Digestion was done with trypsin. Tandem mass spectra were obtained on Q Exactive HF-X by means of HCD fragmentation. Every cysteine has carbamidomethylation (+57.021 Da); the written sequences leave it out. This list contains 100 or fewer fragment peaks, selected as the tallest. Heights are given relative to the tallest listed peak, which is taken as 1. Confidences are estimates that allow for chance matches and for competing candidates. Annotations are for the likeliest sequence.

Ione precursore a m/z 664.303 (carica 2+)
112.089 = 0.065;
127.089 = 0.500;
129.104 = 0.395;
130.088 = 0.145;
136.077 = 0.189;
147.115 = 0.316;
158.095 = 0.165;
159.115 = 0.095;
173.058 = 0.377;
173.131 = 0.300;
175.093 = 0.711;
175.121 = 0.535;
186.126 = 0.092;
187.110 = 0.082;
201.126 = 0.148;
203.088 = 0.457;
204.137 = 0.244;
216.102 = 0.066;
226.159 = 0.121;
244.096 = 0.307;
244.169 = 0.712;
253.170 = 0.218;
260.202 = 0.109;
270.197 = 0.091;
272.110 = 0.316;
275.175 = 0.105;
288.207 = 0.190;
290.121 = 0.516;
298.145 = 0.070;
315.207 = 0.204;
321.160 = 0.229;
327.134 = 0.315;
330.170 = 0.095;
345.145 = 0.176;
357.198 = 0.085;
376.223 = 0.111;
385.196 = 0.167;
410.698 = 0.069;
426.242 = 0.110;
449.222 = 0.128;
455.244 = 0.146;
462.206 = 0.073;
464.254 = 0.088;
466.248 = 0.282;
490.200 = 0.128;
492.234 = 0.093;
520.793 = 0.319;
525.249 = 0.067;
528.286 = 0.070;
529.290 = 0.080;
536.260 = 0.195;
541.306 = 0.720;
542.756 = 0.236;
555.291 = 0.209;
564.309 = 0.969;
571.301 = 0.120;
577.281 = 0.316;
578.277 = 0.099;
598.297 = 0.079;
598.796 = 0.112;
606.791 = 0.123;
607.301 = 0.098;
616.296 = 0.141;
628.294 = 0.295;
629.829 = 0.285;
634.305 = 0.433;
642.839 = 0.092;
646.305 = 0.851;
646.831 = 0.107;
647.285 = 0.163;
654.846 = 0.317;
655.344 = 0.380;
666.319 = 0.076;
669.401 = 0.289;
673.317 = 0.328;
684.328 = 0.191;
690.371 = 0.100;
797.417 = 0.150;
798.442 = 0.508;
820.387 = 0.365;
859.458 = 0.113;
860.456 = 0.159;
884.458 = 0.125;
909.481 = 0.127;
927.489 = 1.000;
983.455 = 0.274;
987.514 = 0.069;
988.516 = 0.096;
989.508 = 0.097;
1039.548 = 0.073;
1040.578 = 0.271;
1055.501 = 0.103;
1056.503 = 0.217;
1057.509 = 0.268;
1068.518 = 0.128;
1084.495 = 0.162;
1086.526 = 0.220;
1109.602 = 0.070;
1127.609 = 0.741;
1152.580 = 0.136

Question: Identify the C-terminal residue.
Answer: That is lysine (K).

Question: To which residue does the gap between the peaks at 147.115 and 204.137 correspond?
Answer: Subtraction gives 57.022, which matches the residue mass of glycine (G) (57.021).

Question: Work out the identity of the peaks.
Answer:
mz,ion
129.104,y1-H2O
130.088,y1-NH3
136.077,imm. Y
147.115,y1
173.058,b2
186.126,y2-H2O
187.110,y2-NH3
204.137,y2
216.102,a3
244.096,b3
275.175,y3
327.134,b4-H2O
345.145,b4
376.223,y4
410.698,y7^2+
490.200,b5-H2O
492.234,y8^2+
536.260,y5
542.756,y9^2+
578.277,y10^2+
606.791,y11^2+
673.317,y6
820.387,y7
983.455,y8
1084.495,y9

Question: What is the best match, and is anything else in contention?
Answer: DGATYFHCTAGK
Confidence in the match: firm, 99%

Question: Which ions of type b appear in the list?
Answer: b2, b3 and b4.